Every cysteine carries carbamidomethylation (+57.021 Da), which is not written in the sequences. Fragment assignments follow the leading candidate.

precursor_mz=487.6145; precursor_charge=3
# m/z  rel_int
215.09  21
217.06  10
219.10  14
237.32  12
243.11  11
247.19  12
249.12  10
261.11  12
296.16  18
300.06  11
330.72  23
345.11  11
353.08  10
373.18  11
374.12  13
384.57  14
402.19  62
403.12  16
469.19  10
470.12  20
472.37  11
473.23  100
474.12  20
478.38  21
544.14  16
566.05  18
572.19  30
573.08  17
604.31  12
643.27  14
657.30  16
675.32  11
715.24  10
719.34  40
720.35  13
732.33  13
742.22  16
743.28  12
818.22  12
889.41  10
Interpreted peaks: 345.11 -> y3, 402.19 -> y4, 473.23 -> y5, 237.32 -> y5(2+), 572.19 -> y6, 719.34 -> y7, 300.06 -> b3, 544.14 -> b5, 643.27 -> b6, 889.41 -> b8, 215.09 -> y2-NH3, 403.12 -> y4 isotope, 474.12 -> y5 isotope, 720.35 -> y7 isotope
Best match: GLEFPVVFVAGLGR [near certain, 99%]
Molecular formula: C70H109N17O17
Monoisotopic mass: 1459.8187 Da
Error: +2.0 ppm
Bonds covered: 8 of 13
Protein: ATP-dependent helicase/nuclease subunit A (addA, P23478)
Protein's organism: Bacillus subtilis

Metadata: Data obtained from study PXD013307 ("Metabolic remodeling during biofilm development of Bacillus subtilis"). The analysed material came from Bacillus subtilis subsp. subtilis NCIB 3610 = ATCC 6051 = DSM 10. The sample: strain: NCIB 3610; material: pellicle biofilm cells; time: 28 h. Peptides were produced with trypsin as the protease. Ions fragmented via HCD. Expect fragment mass errors of up to 0.5 m/z.